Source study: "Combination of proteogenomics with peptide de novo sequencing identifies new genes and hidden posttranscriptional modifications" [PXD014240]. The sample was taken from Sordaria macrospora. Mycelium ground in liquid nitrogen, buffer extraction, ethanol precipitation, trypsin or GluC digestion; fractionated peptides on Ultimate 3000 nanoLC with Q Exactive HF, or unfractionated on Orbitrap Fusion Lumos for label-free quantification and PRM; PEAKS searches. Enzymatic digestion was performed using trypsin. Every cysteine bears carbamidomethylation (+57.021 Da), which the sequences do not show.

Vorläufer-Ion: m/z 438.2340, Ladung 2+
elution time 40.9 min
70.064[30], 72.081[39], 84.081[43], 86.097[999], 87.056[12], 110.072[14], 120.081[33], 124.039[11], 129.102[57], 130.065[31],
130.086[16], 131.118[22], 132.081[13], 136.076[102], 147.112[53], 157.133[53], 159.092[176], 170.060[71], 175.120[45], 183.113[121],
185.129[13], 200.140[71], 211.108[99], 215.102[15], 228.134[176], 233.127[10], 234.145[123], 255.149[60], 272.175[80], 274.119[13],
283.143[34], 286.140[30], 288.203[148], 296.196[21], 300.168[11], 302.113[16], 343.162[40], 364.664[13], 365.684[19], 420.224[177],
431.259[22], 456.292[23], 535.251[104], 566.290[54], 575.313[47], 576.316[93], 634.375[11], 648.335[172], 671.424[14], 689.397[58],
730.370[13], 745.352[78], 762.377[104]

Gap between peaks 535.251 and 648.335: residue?
Peak-to-peak difference 113.084; matches leucine or isoleucine (L/I), residue mass 113.084.

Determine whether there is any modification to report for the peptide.
Nope.

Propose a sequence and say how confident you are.
1. LNLDWSK (confidence 0.99)

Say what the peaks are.
m/z 147.112: y1
m/z 234.145: y2
m/z 420.224: y3
m/z 535.251: y4
m/z 648.335: y5
m/z 762.377: y6
m/z 228.134: b2
m/z 129.102: y1-H2O
m/z 130.086: y1-NH3
m/z 745.352: y6-NH3
m/z 211.108: b2-NH3
m/z 200.140: a2
m/z 274.119: internal WS
m/z 302.113: internal DW
m/z 343.162: internal NLD
m/z 84.081: imm K-NH3
m/z 86.097: imm L/I
m/z 87.056: imm N
m/z 159.092: imm W